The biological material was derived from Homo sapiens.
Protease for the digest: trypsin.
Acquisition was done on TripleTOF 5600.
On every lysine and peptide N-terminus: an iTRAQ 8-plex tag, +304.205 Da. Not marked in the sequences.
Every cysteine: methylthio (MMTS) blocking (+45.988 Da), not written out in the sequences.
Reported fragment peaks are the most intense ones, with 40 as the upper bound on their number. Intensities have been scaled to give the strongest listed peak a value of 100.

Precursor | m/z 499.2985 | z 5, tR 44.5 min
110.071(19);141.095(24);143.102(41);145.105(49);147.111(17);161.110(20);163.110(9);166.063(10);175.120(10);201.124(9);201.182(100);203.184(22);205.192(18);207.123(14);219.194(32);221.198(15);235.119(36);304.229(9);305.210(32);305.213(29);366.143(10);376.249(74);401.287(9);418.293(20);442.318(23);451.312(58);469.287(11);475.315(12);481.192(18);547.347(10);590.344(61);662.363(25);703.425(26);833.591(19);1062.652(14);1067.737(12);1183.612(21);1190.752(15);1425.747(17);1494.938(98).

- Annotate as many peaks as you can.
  [(451.31, "y1"), (442.32, "y2++"), (1067.74, "y4"), (376.25, "b1"), (475.32, "b2"), (590.34, "b3"), (703.43, "b4"), (1183.61, "b8"), (1425.75, "b10"), (110.07, "imm(H)"), (305.21, "whole tag")]

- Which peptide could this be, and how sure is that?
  {"AVDIPHMDIEALKK": 0.99}

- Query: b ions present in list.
  b1, b2, b3, b4, b8 and b10.

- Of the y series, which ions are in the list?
  y1, y2 and y4.

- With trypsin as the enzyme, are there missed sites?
  Total missed: 1 (after K13).

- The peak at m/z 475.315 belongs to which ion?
  m/z 475.315 is identified as b2, representing the first 2 residues (AV), charge 1+.